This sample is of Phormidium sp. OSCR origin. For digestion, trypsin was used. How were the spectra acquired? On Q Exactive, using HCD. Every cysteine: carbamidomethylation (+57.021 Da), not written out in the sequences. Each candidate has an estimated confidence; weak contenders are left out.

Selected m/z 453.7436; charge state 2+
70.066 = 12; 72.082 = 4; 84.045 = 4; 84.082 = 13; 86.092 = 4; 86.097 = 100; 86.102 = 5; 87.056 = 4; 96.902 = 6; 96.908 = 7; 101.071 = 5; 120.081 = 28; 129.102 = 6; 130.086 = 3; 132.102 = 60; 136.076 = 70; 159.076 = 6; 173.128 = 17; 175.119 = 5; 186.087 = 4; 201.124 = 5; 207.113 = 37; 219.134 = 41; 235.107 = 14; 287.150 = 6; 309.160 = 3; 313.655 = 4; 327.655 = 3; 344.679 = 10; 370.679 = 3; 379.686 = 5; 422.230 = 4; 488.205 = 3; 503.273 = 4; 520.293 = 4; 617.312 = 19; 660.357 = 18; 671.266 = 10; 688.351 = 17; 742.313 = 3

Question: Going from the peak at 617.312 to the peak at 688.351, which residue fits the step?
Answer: The residue matching the gap of 71.039 is alanine (A), residue mass 71.037.

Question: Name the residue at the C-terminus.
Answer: Residue: leucine or isoleucine (L/I).

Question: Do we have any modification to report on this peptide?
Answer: No, nothing to report.

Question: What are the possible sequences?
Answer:
1. FRQANASL 95%

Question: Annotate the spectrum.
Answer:
* 86.097 = imm L/I
* 132.102 = y1
* 219.134 = y2
* 120.081 = imm F
* 617.312 = b5
* 660.357 = a6
* 688.351 = b6
* 344.679 = b6++
* 159.076 = AS internal
* 287.150 = b2-NH3
* 379.686 = b7-NH3++
* 201.124 = y2-H2O
* 101.071 = imm Q
* 503.273 = b4
* 84.045 = imm Q-NH3
* 87.056 = imm N
* 186.087 = AN internal
* 309.160 = b5++